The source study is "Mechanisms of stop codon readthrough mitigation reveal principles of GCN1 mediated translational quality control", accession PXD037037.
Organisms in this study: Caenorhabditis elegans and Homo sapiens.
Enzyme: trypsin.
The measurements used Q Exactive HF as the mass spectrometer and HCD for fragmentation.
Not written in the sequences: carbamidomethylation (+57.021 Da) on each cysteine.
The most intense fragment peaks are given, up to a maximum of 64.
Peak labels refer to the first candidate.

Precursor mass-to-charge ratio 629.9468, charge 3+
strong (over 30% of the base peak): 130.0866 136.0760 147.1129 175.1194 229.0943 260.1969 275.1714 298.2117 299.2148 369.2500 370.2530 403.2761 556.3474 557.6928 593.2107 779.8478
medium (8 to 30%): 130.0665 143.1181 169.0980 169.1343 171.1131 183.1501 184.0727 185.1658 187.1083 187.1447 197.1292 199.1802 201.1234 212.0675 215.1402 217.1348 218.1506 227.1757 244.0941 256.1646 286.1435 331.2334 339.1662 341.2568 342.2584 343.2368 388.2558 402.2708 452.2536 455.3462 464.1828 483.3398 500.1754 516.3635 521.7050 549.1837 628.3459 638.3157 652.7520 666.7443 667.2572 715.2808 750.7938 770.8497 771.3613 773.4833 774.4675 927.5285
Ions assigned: 147.1129 is y1, 218.1506 is y2, 275.1714 is y3, 388.2558 is y4, 556.3474 is y6, 779.8478 is y15^2, 229.0943 is b2, 130.0866 is y1-NH3, 201.1234 is y2-NH3, 770.8497 is y15-H2O^2, 212.0675 is b2-NH3
Peptide: NNTPFNASDDAFPALGAK with a calcium ion in place of two protons (+37.947 Da); the site is not settled (low)
Observed mass: 1886.819 Da